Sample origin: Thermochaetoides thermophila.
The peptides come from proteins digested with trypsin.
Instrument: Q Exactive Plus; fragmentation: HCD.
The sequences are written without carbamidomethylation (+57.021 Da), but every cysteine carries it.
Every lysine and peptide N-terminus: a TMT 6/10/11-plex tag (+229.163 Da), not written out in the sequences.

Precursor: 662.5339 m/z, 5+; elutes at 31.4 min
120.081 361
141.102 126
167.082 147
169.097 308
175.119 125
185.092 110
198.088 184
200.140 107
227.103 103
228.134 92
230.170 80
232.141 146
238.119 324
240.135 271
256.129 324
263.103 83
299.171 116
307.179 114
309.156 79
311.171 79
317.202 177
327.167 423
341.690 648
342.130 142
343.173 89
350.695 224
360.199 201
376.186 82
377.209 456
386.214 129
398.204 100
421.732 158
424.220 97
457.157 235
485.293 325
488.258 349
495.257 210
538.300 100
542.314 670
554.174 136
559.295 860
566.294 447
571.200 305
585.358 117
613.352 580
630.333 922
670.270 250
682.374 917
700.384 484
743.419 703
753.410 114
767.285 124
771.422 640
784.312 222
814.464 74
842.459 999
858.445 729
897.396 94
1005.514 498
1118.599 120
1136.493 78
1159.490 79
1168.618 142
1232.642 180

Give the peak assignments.
175.119 -> y1+; 232.141 -> y2+; 360.199 -> y3+; 488.258 -> y4+; 559.295 -> y5+; 630.333 -> y6+; 743.419 -> y7+; 858.445 -> y8+; 1005.514 -> y9+; 1118.599 -> y10+; 1232.642 -> y11+; 317.202 -> b1+; 485.293 -> b3+; 542.314 -> b4+; 613.352 -> b5+; 700.384 -> b6+; 771.422 -> b7+; 842.459 -> b8+; 1168.618 -> b12+; 343.173 -> y3-NH3+; 682.374 -> b6-H2O+; 753.410 -> b7-H2O+; 585.358 -> a5+; 814.464 -> a8+; 141.102 -> internal-PA-CO; 167.082 -> internal-PS-H2O; 169.097 -> internal-PA; 185.092 -> internal-PS; 200.140 -> internal-NL-CO; 227.103 -> internal-PE; 228.134 -> internal-NL; 238.119 -> internal-APS-H2O; 240.135 -> internal-AAP; 256.129 -> internal-APS; 263.103 -> internal-FD; 311.171 -> internal-AAPA; 327.167 -> internal-SAAP; 342.130 -> internal-PED; 376.186 -> internal-LFD; 424.220 -> internal-PSAAP; 457.157 -> internal-PEDD; 495.257 -> internal-PSAAPA; 571.200 -> internal-PEDDN; 670.270 -> internal-PEDDNV; 120.081 -> immonium F; 230.170 -> cleaved tag

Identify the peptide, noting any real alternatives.
SPAGASAAPSAAPAAPEDDNVNLFDLAAQQGR
Confidence: secure, 99%

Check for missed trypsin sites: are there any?
Missed cleavages: none.